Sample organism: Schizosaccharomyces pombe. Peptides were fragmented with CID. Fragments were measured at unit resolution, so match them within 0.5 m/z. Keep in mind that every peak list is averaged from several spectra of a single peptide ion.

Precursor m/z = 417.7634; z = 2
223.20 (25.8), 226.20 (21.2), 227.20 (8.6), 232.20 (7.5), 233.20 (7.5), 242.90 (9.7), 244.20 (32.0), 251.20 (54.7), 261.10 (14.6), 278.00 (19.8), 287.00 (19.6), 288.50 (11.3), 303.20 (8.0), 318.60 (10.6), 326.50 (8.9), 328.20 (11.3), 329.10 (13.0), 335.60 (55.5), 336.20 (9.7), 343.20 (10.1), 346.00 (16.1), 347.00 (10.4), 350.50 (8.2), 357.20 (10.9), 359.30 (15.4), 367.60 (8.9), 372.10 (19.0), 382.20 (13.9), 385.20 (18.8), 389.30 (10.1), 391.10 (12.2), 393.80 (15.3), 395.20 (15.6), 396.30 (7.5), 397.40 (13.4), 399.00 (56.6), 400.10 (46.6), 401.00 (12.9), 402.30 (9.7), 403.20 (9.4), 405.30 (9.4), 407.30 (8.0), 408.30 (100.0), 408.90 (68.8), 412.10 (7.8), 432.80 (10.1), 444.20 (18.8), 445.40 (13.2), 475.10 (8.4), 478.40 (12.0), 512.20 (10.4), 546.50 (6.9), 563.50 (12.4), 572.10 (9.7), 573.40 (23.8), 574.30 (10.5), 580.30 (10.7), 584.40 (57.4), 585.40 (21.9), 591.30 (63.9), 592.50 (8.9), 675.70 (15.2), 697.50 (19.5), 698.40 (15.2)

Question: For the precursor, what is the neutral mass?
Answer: The expression (m/z − 1.00728) × 2 evaluates to 833.512 Da.

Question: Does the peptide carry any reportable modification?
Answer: No, there is none to report.

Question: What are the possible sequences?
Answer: HLLNIPK (probable)

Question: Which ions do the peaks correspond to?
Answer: a2 (223.20) | y2-H2O (226.20) | y2 (244.20) | b2 (251.20) | y3 (357.20) | parent-H2O²⁺ (408.30) | b4 (478.40) | b5-H2O (573.40) | b5-H2O isotope (574.30) | y5 (584.40) | y5 isotope (585.40) | b5 (591.30) | y6 (697.50)

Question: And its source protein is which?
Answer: Mitochondrial 15S rRNA processing factor ppr3 (ppr3, O42955), residues 180 to 186.

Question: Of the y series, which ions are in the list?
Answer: y2, y3, y5 and y6.